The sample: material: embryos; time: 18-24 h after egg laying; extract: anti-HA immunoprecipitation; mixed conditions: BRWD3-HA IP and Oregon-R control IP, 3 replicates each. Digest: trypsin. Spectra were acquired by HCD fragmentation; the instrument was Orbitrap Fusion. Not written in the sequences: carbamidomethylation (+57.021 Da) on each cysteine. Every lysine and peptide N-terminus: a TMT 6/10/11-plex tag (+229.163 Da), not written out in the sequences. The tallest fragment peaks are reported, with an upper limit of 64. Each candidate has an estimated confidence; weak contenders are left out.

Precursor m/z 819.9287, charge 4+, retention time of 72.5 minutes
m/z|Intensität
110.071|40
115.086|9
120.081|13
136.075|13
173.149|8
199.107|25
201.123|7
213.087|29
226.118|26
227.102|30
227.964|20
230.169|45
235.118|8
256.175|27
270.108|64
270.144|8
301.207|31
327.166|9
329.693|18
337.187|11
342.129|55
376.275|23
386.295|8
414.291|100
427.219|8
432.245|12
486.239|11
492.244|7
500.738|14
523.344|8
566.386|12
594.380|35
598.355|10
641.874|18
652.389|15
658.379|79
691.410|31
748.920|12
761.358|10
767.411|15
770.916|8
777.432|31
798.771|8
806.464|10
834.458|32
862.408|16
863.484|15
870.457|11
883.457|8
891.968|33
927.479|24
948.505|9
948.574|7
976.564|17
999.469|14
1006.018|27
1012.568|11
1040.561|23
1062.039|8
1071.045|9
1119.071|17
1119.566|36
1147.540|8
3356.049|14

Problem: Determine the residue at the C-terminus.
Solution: Lysine, written K.

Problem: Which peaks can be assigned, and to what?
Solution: 376.275 y1, 523.344 y2, 652.389 y3, 767.411 y4, 598.355 y6++, 641.874 y7++, 691.410 y8++, 748.920 y9++, 777.432 y10++, 834.458 y11++, 891.968 y12++, 948.505 y13++, 1006.018 y14++, 1119.071 y16++, 301.207 b1, 414.291 b2, 658.379 b4, 870.457 b6, 927.479 b7, 1040.561 b8, 883.457 y12-NH3++, 1062.039 y15-NH3++, 594.380 b4-CH4SO, 806.464 b6-CH4SO, 863.484 b7-CH4SO, 976.564 b8-CH4SO, 386.295 a2, 1012.568 a8, 199.107 int. PE-CO, 213.087 int. PD, 227.102 int. PE, 270.108 int. PDG, 342.129 int. PED, 120.081 imm. F, 230.169 whole tag, 1119.566 y16++ iso1

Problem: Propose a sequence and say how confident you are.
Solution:
1. ALPM(+15.99)PDGLPEDIDNGDVSAKDEFK (confidence 0.99)

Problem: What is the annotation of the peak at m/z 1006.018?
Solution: The identity of the m/z 1006.018 peak is y14++: the last 14 residues (DIDNGDVSAKDEFK), charge 2+.

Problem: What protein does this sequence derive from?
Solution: Eukaryotic translation elongation factor 2 (eEF2, P13060), residues 592 to 615.

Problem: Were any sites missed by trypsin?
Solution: The count is 1, after K20.